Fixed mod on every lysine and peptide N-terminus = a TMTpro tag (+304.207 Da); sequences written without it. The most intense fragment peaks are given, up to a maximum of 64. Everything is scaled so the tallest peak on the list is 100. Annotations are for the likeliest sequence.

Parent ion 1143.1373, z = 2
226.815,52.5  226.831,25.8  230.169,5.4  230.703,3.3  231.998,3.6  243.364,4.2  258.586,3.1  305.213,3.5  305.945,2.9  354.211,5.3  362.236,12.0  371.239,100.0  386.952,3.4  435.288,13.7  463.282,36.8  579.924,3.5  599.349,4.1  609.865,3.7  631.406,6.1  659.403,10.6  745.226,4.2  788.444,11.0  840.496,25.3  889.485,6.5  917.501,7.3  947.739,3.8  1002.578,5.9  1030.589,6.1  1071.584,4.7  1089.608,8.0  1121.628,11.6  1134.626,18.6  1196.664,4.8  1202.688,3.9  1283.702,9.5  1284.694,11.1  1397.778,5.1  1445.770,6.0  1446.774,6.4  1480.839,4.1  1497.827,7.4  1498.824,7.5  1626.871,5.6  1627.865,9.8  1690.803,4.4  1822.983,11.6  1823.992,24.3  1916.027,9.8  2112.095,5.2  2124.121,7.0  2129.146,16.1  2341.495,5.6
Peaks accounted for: y3 +PVR (371.239), y5 +LD (599.349), y7 +LQ (840.496), y10 +LQD (1196.664), y11 +S (1283.702), y13 +TL (1497.827), y14 +E (1626.871), y16 +PV (1822.983), b1 +G (362.236), b2 +T (463.282), b4 +PV (659.403), b5 +E (788.444), b6 +T (889.485), b7 +L (1002.578), b8 +S (1089.608), b9 +L (1202.688), b11 +QD (1445.770), y3-NH3 (354.211), a2 (435.288), a4 (631.406), p-NH3++ (1134.626), tag ion (305.213), y11 M+1 (1284.694), b11 M+1 (1446.774), y13 M+1 (1498.824), y14 M+1 (1627.865), y16 M+1 (1823.992)
Best match: GTPVETLSLQDLQLDPVR
Match confidence: 0.99
Mods: only the fixed ones; Precursor error: +0.1 ppm; From protein: DUF366 domain-containing protein (Bd2230, Q6MKZ6); Protein positions: 147-164; Species: Bdellovibrio bacteriovorus; Neutral mass: 2284.260 Da; Order not shown by the fragments: P3-V4, Q10-D11, L12-Q13, L14-D15, P16-R18

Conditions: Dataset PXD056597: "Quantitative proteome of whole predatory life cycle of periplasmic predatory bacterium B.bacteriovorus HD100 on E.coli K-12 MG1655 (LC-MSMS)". The sample under study is from Bdellovibrio bacteriovorus HD100. Experimental condition: strain: HD100 and K-12 MG1655; material: cell pellet; genotype: wild type; medium: Ca/HEPES buffer. Enzyme: trypsin. The mass spectrometer was Orbitrap Fusion Lumos.